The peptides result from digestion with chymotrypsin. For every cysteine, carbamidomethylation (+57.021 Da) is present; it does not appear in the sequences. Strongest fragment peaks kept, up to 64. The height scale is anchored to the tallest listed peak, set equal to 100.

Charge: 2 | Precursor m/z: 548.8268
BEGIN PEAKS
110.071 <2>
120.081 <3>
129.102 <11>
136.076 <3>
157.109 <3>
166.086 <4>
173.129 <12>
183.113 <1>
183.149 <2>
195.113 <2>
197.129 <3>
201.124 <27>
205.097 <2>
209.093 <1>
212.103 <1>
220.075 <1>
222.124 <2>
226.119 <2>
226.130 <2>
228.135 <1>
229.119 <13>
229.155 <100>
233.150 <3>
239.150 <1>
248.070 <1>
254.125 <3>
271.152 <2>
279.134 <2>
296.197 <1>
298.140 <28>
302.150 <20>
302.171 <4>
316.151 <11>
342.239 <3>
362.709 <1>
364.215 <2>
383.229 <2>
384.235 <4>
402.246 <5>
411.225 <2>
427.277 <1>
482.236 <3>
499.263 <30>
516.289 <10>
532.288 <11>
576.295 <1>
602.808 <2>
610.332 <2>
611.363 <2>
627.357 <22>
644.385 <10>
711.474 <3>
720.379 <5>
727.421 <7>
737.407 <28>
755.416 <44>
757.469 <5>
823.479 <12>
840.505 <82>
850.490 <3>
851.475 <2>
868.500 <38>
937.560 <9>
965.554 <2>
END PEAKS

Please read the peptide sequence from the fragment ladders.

The 2+ precursor at m/z 548.8268 corresponds to a neutral mass of 1095.639 Da.

b ions: N-terminus first, starting mass one proton (1.007):
b2 271.152: +270.145 = a gap that fits N + R (order open)
b3 384.235: +113.083 = L/I
b4 499.263: +115.028 = D
b5 627.357: +128.094 = K
b6 755.416: +128.059 = Q
b7 868.500: +113.084 = L/I
b8 965.554: +97.054 = P
Gap from the last b ion to MH+ - H2O: 113.08 = L/I

So far the sequence reads <gap 270.145>LDKQLPL, with masses in place of the unread parts. L is written for L/I.

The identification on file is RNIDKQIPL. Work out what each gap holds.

270.145: RN, 270.144 by calculation
Its calculated mass is 1095.640 Da, and the precursor gives 1095.639.

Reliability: 0.99
Fragment ions: [(201.124, "int. ID-CO"), (228.135, "int. NI"), (229.119, "int. ID"), (229.155, "y2"), (254.125, "b2-NH3"), (271.152, "b2"), (342.239, "y3"), (384.235, "b3"), (482.236, "b4-NH3"), (499.263, "b4"), (610.332, "b5-NH3"), (627.357, "b5"), (727.421, "a6"), (737.407, "b6-H2O"), (755.416, "b6"), (840.505, "a7"), (850.490, "b7-H2O"), (851.475, "b7-NH3"), (868.500, "b7"), (937.560, "a8"), (965.554, "b8")]